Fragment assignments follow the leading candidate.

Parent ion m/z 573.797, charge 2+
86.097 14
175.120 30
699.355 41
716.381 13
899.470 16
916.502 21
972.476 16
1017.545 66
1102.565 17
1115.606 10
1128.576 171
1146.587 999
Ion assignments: imm. L/I = 86.097 | y1+ = 175.120 | y6-NH3+ = 699.355 | y6+ = 716.381 | y8-NH3+ = 899.470 | y8+ = 916.502 | b9+ = 972.476 | y9+ = 1017.545 | precursor+ = 1146.587
Putative IDs:
- ETSLGQARER (fairly high, 90%)
Calculated mass: 1145.5789 Da | Share of listed intensity explained: 86% | Protein's organism: Homo sapiens | Observed mass: 1145.579 Da

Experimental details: The sample originates from Homo sapiens. No protease digestion was performed before the peptides were measured. The data come from orbitrap.